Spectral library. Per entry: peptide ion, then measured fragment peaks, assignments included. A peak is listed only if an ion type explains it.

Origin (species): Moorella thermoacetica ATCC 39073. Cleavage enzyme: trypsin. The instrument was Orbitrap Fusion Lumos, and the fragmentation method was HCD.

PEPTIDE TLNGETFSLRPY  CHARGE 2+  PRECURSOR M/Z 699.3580
```text
  120.081 13.5 imm(F)
  136.076 13.9 imm(Y)
  172.071 6.6 int NG
  173.128 4.0 int SL-CO
  183.113 4.3 int SL-H2O
  187.072 4.0 int GE
  187.144 100.0 a2
  197.128 4.8 b2-H2O
  200.140 3.9 int LN-CO
  201.124 7.3 int SL
  215.139 26.4 b2
  228.136 6.8 int LN
  279.136 19.3 y2
  301.115 10.0 int NGE
  311.172 4.4 b3-H2O
  312.156 3.7 b3-NH3
  329.188 10.3 b3
  383.196 3.7 y6-NH3²⁺
  386.203 4.2 b4
  435.237 9.9 y3
  497.241 8.9 b5-H2O
  548.324 6.3 y4
  635.361 28.2 y5
  782.421 32.7 y6
  883.468 53.4 y7
  1012.507 13.5 y8
  1069.532 45.7 y9
  1119.590 8.7 b10
  1165.579 6.2 y10-H2O
  1166.545 16.0 y10-NH3
  1183.574 73.8 y10
```
Chance of being right: 99%